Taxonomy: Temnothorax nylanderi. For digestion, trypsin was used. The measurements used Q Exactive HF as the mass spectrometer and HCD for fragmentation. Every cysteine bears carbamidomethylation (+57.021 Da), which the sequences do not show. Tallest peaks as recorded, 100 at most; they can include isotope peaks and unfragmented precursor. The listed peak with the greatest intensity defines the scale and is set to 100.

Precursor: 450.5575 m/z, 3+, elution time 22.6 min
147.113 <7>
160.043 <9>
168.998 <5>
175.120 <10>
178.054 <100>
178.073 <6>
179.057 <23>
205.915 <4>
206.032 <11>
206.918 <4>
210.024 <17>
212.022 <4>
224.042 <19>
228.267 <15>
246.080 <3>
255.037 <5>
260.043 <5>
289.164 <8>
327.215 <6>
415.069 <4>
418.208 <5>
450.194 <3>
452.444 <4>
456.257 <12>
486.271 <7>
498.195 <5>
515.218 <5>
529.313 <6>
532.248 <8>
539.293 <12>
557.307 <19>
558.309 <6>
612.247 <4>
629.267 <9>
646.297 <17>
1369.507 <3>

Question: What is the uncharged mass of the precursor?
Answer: Multiplying (m/z − 1.00728) by 3 gives a neutral mass of 1348.651 Da.

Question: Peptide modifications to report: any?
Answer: No, nothing to report.

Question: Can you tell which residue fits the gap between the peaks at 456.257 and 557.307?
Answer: The distance between the peaks is 101.050, which fits the residue mass of threonine (T), 101.048.

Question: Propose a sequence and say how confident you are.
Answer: {"RAVETFNNENR": "99%"}

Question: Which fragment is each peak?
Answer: 175.120 [y1], 289.164 [y2], 327.215 [b3], 418.208 [y3], 456.257 [b4], 515.218 [y4-NH3], 529.313 [a5], 532.248 [y4], 539.293 [b5-H2O], 557.307 [b5], 558.309 [b5 iso1], 629.267 [y5-NH3], 646.297 [y5]

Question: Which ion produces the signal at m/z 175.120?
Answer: m/z 175.120, ion y1, the last residue (R), charge 1+.